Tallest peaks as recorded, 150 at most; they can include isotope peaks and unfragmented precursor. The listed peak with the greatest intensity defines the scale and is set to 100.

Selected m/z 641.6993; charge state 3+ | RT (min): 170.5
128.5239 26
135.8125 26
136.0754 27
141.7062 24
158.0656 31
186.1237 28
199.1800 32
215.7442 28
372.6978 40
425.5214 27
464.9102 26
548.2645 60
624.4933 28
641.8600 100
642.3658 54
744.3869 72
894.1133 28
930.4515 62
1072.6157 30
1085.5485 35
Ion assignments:
- 744.39: y8
- 930.45: y10
- 548.26: y6
- 372.70: y8^2
- 199.18: a2
Suggested sequence: LLEQGLLLLDAPVSGGAEK
ID confidence: 0.60

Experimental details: The material is from Physcomitrium patens. Sample conditions: material: protonema; treatment: high light; time: 1 h; mixed genotypes: wild type background (plastid roGFP2 sensor line) and gr1 knockout. Digested with trypsin. Fragment spectra were generated by HCD and measured on Q Exactive.